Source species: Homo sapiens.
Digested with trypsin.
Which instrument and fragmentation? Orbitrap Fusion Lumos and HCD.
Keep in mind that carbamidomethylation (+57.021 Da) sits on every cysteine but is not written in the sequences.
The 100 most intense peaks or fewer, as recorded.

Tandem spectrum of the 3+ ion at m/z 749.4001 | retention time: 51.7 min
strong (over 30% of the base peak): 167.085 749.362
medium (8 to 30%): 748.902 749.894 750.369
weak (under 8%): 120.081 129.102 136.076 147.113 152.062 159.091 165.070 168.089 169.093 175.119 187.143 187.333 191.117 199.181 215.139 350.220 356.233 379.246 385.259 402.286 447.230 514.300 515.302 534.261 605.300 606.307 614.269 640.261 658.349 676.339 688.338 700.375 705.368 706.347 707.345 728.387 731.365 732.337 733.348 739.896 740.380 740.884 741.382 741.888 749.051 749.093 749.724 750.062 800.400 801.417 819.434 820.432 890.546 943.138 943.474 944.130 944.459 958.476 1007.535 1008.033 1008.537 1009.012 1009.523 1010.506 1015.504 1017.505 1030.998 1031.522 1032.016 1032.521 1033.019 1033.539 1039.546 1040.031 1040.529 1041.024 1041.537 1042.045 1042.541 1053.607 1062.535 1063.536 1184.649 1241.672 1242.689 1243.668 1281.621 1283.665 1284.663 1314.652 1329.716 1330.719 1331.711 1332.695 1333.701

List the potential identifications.
ILGPKPQGVYMGWLTASGSGAR
Confidence in the match: highly likely

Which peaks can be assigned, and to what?
- 175.12: y1
- 447.23: y5
- 534.26: y6
- 605.30: y7
- 706.35: y8
- 819.43: y9
- 1062.54: y11
- 1010.51: y20^2
- 890.55: b9
- 1053.61: b10
- 1184.65: b11
- 1241.67: b12
- 688.34: y8-H2O
- 801.42: y9-H2O
- 705.37: b13-H2O^2
- 199.18: a2
- 136.08: Y immonium
- 159.09: W immonium
- 606.31: y7 iso1
- 707.35: y8 iso1
- 820.43: y9 iso1
- 1063.54: y11 iso1

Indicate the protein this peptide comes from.
Major facilitator superfamily domain-containing protein 8 (MFSD8, Q8NHS3), residues 444 to 465.